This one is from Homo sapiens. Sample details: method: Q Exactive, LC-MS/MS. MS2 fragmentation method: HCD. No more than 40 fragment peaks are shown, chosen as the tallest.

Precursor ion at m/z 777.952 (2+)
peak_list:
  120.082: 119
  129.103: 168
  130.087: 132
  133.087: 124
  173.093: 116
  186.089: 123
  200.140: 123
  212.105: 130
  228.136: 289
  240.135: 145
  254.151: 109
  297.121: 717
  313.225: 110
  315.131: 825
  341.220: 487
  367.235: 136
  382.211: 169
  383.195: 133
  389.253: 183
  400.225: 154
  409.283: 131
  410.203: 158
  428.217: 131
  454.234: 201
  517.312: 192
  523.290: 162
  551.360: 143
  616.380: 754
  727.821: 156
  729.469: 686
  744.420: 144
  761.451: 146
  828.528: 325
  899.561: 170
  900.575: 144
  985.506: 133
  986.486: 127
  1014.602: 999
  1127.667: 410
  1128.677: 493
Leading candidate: EANLLN[+0.9840]AVIVQRLT (near certain)
Molecular formula: C68H119N19O22
Theoretical neutral mass: 1553.8777 Da
Backbone bonds with an ion: 9 of 13
Species: Homo sapiens
Residues the ladder does not order: E1-N3, R12-T14
Interpreted peaks:
m/z 1014.602: y9
m/z 315.131: b3
m/z 616.380: y5
m/z 297.121: b3-H2O
m/z 729.469: y6
m/z 1128.677: y10 iso1
m/z 341.220: internal NLL
m/z 1127.667: y10
m/z 828.528: y7
m/z 228.136: internal NL
m/z 517.312: y4
m/z 389.253: y3
m/z 899.561: y8
m/z 523.290: b5-H2O
m/z 410.203: b4-H2O
m/z 428.217: b4
m/z 200.140: internal NL-CO
m/z 186.089: internal AN
m/z 173.093: a2